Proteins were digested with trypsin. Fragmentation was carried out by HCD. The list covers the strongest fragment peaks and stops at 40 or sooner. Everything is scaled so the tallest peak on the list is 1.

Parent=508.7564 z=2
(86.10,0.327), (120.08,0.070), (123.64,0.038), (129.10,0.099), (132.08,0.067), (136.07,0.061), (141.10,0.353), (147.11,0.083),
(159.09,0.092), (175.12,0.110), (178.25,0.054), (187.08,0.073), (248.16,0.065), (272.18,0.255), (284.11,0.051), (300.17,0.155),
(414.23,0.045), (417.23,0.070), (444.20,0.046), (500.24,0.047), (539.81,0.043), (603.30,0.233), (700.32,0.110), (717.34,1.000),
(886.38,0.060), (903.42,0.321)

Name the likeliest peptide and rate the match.
1. IWNWQNR, 99%

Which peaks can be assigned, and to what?
immonium L/I = 86.10; immonium W = 159.09; y1 = 175.12; a2 = 272.18; b2 = 300.17; y4 = 603.30; y5 = 717.34; y6 = 903.42

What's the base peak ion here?
m/z 717.34 is labelled y5, which refers to the last 5 residues (NWQNR), charge 1+.

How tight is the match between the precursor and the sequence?
The computed m/z is 508.7567; the error is therefore -0.5 ppm.

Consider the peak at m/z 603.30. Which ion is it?
m/z 603.30 is y4: the last 4 residues (WQNR), charge 1+.